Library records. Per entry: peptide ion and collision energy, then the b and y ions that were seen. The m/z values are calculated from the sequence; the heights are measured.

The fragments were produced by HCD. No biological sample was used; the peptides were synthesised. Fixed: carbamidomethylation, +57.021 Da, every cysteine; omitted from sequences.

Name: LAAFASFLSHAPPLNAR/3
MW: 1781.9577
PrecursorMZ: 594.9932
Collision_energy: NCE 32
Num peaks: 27
175.119 30 y1
185.128 500 b2
246.156 30 y2
256.166 170 b3
334.198 70 y6++
360.199 20 y3
403.234 20 b4
438.246 70 y8++
481.762 60 y9++
538.304 50 y10++
570.336 60 y5
611.838 80 y11++
655.354 210 y12++
655.848 110 b13++
667.389 999 y6
690.873 320 y13++
708.372 10 b7
738.426 340 y7
764.407 220 y14++
799.926 400 y15++
835.444 180 y16++
875.485 190 y8
962.517 220 y9
1075.601 60 y10
1222.669 20 y11
1309.701 20 y12
1310.689 10 b13

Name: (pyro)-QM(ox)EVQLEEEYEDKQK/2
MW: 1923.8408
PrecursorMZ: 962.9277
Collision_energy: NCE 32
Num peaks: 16
147.113 90 y1
259.075 500 b2
275.171 80 y2
388.117 999 b3
403.266 190 y3
487.186 539 b4
518.293 170 y4
615.244 110 b5
647.336 100 y5
728.328 110 b6
810.399 160 y6
939.442 120 y7
1068.484 210 y8
1197.527 280 y9
1310.611 260 y10
1438.670 60 y11

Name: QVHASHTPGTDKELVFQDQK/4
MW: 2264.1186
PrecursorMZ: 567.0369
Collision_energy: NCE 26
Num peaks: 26
147.113 47 y1
228.134 62 b2
275.171 328 y2
330.664 109 b6++
333.166 31 y5++
381.188 265 b7++
390.198 78 y3
501.251 47 b14+++
502.260 406 y13+++
518.257 94 y4
534.274 16 b15+++
535.942 62 y14+++
566.263 16 b11++
634.318 47 y17+++
660.321 47 b6
664.325 94 b18+++
665.325 515 y5
680.004 250 y18+++
704.359 78 y12++
752.886 999 y13++
761.369 78 b7
764.394 219 y6
800.908 16 b15++
803.410 78 y14++
877.478 94 y7
1006.520 16 y8